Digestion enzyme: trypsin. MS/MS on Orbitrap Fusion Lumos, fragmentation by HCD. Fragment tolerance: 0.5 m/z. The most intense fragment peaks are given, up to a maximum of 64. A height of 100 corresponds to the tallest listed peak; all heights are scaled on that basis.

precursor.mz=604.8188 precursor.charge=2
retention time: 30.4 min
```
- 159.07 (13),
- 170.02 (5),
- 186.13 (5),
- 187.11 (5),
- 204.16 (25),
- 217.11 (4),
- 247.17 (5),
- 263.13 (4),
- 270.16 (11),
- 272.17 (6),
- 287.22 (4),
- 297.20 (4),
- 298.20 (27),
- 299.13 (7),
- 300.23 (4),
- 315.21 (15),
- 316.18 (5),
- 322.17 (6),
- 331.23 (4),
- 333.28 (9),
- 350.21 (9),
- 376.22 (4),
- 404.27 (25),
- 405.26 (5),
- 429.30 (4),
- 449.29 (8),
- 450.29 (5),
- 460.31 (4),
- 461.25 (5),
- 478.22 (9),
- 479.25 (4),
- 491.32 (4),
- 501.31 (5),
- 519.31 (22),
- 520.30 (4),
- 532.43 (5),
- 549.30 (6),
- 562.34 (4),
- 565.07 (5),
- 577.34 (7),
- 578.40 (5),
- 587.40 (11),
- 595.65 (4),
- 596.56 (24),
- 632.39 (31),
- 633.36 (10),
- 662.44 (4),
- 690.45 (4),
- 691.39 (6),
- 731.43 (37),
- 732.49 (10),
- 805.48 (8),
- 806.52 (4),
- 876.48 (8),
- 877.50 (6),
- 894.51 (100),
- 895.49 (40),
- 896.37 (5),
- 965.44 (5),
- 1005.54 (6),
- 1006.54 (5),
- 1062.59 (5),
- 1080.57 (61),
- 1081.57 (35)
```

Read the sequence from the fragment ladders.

The precursor's neutral mass is 1207.623 Da, given m/z 604.8188 and charge 2+.

Series: y; read from: C-terminus; start: water plus a proton (19.018):
y2 204.16: +185.14 = possibly A + N, or G + K/Q (order not shown)
y3 333.28: +129.12 = E
y4 404.27: +70.99 = A
y5 519.31: +115.04 = D
y6 632.39: +113.08 = L/I
y7 731.43: +99.04 = V
y8 894.51: +163.08 = Y
y9 1080.57: +186.06 = W
Step from the last y ion to MH+: 128.06 = K/Q

b series, reading in from the N-terminus, initial value a proton (1.007):
b2 315.21: +314.20 = possibly K/Q + W (order not shown)
b3 478.22: +163.01 = Y
b4 577.34: +99.12 = V
b5 690.45: +113.11 = L/I
b6 805.48: +115.03 = D
b8 1005.54: +200.06 = possibly A + E, or C + P, or L/I + S, or T + V (order not shown)
From the last b ion to the whole peptide (MH+ - H2O): 185.08 = possibly A + N, or G + K/Q (order not shown)

Together the steps give (K/Q)WYVLDAE[185.14], with each open stretch written as its mass. I and L are not distinguished.

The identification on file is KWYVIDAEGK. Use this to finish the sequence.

GK accounts for the 185.14 gap (calc. 185.116).
Calculated mass 1207.624 Da; observed 1207.623 Da.

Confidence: 99%
Explained peaks: imm(W) = 159.07, y2-H2O+ = 186.13, y2-NH3+ = 187.11, y2+ = 204.16, a2+ = 287.22, b2-H2O+ = 297.20, b2-NH3+ = 298.20, b2+ = 315.21, y3+ = 333.28, y4+ = 404.27, y4+ isotope = 405.26, b3-H2O+ = 460.31, b3-NH3+ = 461.25, b3+ = 478.22, b3+ isotope = 479.25, y5-H2O+ = 501.31, y5+ = 519.31, y5+ isotope = 520.30, a4+ = 549.30, b4+ = 577.34, y6+ = 632.39, y6+ isotope = 633.36, a5+ = 662.44, b5+ = 690.45, y7+ = 731.43, y7+ isotope = 732.49, b6+ = 805.48, b6+ isotope = 806.52, y8+ = 894.51, y8+ isotope = 895.49, b8+ = 1005.54, y9+ = 1080.57, y9+ isotope = 1081.57